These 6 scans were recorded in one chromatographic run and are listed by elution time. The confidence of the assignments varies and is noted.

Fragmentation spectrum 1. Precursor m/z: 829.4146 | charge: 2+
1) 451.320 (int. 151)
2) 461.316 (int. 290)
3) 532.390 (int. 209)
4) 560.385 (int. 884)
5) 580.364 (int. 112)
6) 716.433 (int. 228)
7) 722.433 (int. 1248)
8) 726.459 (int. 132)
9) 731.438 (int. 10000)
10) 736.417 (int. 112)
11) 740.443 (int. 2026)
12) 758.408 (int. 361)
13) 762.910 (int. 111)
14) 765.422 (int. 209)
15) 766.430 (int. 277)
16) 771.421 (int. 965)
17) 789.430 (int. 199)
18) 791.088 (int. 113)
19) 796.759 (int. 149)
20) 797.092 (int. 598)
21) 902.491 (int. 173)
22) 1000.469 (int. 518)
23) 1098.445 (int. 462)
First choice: (tmtpro)-RVPS(ph)SS(ph)EK(tmtpro) 50%; or (tmtpro)-RVPS(ph)S(ph)SEK(tmtpro) 35%
The peaks do not settle the modification site.
From protein: Uncharacterized protein (PF3D7_0932000, C0H583)
Taxon: Plasmodium falciparum
Peak identities (best match):
560.385	b2
1000.469	y6-H3PO4
1098.445	y6
461.316	b1
532.390	a2
451.320	y1
726.459	b4-H3PO4
580.364	y2
736.417	y4-H3PO4

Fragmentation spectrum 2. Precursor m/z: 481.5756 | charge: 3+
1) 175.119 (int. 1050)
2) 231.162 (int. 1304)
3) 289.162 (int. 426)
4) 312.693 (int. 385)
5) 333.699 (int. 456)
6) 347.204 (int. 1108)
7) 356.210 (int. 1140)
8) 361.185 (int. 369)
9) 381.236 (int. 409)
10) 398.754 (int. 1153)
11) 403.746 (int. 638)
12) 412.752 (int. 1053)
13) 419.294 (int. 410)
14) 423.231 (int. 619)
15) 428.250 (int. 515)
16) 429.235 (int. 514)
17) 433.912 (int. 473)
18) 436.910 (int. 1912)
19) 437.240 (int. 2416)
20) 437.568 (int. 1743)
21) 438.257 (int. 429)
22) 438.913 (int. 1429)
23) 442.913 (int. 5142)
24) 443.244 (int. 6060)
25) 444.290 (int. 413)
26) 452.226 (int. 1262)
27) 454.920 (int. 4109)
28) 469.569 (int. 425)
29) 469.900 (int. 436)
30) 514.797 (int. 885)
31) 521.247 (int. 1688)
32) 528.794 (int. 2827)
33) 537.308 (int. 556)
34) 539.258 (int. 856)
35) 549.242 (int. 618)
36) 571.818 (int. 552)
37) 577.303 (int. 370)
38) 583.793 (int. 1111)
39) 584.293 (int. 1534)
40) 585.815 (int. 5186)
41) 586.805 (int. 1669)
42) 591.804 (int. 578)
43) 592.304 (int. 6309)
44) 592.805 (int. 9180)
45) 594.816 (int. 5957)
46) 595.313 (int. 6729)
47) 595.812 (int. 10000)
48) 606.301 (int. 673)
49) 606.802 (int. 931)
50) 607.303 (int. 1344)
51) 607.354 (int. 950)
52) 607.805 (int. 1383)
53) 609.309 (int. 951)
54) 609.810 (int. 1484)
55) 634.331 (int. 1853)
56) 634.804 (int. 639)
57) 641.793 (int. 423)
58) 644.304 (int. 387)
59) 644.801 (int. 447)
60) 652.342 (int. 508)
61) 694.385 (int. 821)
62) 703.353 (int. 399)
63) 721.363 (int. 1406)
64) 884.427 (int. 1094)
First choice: (tmtpro)-RYSIS(ph)YNR 80%; or (tmtpro)-RYS(ph)ISYNR 20%
The peaks do not settle the modification site.
From protein: Uncharacterized protein (PF3D7_1014900, Q8IJP6)
Taxon: Plasmodium falciparum
Peak identities (best match):
585.815	b7-H3PO4^2
528.794	b6-H3PO4^2
634.331	y5-H3PO4
521.247	y4-H3PO4
721.363	y6-H3PO4
231.162	b1^2
452.226	y3
356.210	b3^2
347.204	b3-H2O^2
884.427	y7-H3PO4
412.752	b4^2
175.119	y1
607.354	b2-NH3
694.385	b3-NH3
634.804	b7^2
403.746	b4-H2O^2
289.162	y2
312.693	b2^2
361.185	y6-H3PO4^2

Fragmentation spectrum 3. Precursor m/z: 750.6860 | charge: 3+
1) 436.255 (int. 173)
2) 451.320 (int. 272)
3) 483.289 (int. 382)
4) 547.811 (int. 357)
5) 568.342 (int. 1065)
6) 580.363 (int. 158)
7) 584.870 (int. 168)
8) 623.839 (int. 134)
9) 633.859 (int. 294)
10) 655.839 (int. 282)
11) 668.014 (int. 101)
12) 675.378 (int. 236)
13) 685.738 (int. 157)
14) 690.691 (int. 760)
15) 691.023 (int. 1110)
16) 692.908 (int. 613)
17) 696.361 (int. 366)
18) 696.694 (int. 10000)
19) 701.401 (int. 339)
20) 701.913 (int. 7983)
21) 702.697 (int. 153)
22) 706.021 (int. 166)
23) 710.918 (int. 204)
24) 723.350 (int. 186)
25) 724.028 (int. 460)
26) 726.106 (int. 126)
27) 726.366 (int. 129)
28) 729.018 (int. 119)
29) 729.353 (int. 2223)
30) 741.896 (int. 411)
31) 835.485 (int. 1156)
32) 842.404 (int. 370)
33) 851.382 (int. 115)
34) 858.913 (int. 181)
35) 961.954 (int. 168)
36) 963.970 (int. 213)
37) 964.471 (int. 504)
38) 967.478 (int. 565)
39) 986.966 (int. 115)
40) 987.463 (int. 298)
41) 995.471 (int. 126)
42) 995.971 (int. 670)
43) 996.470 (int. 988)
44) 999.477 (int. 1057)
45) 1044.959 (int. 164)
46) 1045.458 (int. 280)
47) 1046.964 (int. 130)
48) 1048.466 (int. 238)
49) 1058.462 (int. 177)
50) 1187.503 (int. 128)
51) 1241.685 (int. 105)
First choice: (tmtpro)-MYNEM(ox)S(ph)ETQREK(tmtpro) 90%
From protein: WD repeat-containing protein, putative (PF3D7_1410300, Q8ILZ2)
Taxon: Plasmodium falciparum
Order not fixed by the main ion series: Y2-E4, M5-S6, T8-R10
Peak identities:
729.353	precursor-CH4SO^3
483.289	y5^2
842.404	b4
547.811	y6^2
655.839	y8-H3PO4^2
451.320	y1
858.913	y11-H3PO4^2
1058.462	b6-H3PO4
436.255	b1
580.363	y2
1187.503	b7-H3PO4
851.382	b11-H3PO4^2

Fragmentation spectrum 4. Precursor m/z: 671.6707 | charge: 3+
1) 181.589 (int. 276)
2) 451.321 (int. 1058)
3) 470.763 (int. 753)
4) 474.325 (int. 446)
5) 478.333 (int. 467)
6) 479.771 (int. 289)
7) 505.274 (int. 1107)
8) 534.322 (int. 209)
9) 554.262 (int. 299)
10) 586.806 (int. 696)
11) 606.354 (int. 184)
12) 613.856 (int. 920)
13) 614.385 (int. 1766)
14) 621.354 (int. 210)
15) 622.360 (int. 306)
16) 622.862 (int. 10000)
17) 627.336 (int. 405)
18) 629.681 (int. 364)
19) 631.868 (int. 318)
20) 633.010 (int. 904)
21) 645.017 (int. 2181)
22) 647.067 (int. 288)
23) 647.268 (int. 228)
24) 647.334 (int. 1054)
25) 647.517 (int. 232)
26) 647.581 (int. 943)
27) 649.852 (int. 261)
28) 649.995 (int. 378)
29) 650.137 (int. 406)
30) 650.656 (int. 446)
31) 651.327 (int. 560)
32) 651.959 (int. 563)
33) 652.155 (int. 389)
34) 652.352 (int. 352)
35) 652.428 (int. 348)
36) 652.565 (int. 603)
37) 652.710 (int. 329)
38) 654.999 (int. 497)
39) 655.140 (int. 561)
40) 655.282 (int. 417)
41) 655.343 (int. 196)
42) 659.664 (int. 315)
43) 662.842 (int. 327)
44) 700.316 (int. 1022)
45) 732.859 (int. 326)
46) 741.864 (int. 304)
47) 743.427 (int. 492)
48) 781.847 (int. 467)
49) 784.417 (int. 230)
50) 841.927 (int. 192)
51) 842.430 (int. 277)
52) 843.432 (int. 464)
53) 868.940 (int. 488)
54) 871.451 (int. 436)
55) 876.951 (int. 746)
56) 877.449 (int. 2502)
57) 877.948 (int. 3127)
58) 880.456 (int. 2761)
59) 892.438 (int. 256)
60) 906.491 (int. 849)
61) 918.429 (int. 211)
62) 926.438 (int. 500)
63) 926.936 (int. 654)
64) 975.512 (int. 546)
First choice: (tmtpro)-TQSYRS(ph)YEYK(tmtpro) 99%
From protein: Uncharacterized protein (PF3D7_0923400, Q8I2S2)
Taxon: Plasmodium falciparum
Order not fixed by the main ion series: T1-Q2
Peak identities:
614.385	y2
505.274	b6-H3PO4^2
451.321	y1
700.316	b8^2
906.491	y4
470.763	b5^2
586.806	b7-H3PO4^2
651.327	b8-H3PO4^2
975.512	y5-H3PO4
743.427	y3
781.847	b9^2
732.859	b9-H3PO4^2
554.262	b6^2
784.417	b4
621.354	b3
534.322	b2

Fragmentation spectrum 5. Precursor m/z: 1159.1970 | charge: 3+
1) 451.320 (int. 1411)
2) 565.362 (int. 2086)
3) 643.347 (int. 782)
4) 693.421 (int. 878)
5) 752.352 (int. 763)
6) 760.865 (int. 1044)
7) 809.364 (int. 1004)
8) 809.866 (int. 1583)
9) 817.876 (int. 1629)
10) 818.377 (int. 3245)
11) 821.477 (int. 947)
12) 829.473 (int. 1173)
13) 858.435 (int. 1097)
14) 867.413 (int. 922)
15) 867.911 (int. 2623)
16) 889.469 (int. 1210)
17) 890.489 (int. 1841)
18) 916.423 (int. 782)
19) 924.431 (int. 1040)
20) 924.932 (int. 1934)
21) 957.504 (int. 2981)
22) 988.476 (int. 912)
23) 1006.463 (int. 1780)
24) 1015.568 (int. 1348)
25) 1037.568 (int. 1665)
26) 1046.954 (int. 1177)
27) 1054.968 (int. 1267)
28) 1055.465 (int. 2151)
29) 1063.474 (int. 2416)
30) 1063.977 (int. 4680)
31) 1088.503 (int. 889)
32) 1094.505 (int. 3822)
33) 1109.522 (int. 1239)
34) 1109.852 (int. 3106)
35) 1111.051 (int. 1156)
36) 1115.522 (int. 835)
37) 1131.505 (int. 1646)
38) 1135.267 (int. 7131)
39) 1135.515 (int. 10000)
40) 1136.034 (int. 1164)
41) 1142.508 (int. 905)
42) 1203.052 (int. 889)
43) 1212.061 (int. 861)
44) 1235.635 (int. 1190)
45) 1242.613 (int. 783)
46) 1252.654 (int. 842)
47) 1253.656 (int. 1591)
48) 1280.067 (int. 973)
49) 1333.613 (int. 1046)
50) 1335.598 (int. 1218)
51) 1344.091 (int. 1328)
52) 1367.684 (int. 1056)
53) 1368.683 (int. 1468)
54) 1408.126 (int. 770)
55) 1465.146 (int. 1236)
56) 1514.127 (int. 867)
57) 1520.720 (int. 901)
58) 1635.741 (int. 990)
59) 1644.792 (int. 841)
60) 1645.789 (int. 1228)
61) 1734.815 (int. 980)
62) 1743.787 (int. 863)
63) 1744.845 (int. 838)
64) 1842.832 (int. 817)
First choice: (tmtpro)-NSHTNVGNNNYDVNYDQSFS(ph)QQNK(tmtpro) 99%
From protein: Uncharacterized protein (PF3D7_0726400, C0H4P4)
Taxon: Plasmodium falciparum
Order not fixed by the main ion series: N1-H3, T4-N5, G7-N9, N10-D12, Y15-D16, Q17-F19
Peak identities:
1063.977	b16^2 13C
957.504	b6
1063.474	b16^2
1055.465	b16-NH3^2 13C
565.362	y2
924.932	b14^2 13C
1037.568	y6-H3PO4
817.876	b12^2
809.866	b12-NH3^2 13C
1368.683	y9-H3PO4 13C
451.320	y1
1054.968	b16-NH3^2
1645.789	y11-H3PO4 13C
858.435	b5
1367.684	y9-H3PO4
1333.613	y8-NH3
924.431	b14^2
809.364	b12-NH3^2
821.477	y4
867.413	b13^2
988.476	y5
693.421	y3
1252.654	y8-H3PO4
1644.792	y11-H3PO4
1242.613	b9
643.347	b3
1408.126	y21-H2O^2

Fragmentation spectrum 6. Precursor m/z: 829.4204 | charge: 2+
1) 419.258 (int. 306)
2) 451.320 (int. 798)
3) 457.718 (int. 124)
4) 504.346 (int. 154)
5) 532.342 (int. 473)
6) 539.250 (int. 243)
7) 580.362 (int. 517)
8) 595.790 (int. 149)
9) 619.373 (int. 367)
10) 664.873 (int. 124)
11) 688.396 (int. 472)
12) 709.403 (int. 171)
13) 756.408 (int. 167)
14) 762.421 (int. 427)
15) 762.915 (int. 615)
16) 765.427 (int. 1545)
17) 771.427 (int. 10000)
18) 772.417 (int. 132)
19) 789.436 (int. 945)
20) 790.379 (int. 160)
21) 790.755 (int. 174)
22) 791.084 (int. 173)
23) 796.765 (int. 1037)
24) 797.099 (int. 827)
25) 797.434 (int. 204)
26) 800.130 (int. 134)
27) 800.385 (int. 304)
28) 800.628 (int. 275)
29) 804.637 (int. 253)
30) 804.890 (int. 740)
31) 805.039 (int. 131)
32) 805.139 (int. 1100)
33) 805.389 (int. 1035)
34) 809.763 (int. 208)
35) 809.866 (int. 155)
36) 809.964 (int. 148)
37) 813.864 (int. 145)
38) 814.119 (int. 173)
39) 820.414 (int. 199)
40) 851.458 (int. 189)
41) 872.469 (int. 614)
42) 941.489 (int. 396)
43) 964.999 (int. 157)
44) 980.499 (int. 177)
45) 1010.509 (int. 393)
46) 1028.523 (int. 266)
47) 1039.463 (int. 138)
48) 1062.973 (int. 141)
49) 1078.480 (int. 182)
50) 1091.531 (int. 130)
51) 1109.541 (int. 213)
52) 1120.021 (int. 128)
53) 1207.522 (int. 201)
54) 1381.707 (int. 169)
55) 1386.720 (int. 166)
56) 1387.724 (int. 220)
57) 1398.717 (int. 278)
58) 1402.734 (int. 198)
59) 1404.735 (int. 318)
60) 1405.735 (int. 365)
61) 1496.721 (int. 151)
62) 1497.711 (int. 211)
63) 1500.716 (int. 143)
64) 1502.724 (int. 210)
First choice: (tmtpro)-NLSS(ph)YEEK(tmtpro) 99%
From protein: Cg7 protein (PF3D7_0709400, Q8IBZ5)
Taxon: Plasmodium falciparum
Order not fixed by the main ion series: none
Peak identities:
451.320	y1
872.469	y4
580.362	y2
532.342	b2
688.396	b4-H3PO4
941.489	y5-H3PO4
619.373	b3
419.258	b1
1028.523	y6-H3PO4
1109.541	b7-H3PO4
1207.522	b7
820.414	precursor-H2O^2
851.458	b5-H3PO4
1078.480	b6
980.499	b6-H3PO4
709.403	y3
504.346	a2
1039.463	y5

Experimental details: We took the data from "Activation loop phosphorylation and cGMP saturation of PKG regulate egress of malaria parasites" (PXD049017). Sample species: Plasmodium falciparum 3D7. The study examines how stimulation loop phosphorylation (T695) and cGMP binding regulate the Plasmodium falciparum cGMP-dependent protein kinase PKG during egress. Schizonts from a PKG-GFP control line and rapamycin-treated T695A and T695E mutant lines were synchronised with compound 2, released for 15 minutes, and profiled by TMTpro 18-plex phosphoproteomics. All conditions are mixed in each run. The sample: strain: 3D7; material: schizonts; treatment: compound 2 for 2 h then washout for 15 min; extract: phosphopeptides (SMOAC TiO2 and Fe-NTA), high pH reversed-phase fraction; tmt mix: PKG-GFP control, pkg T695A and pkg T695E lines (rapamycin treated), 3 biological x 2 technical replicates; fraction: 4. Peptides were generated by digestion with trypsin. Precursors were fragmented using CID; instrument: Orbitrap Eclipse.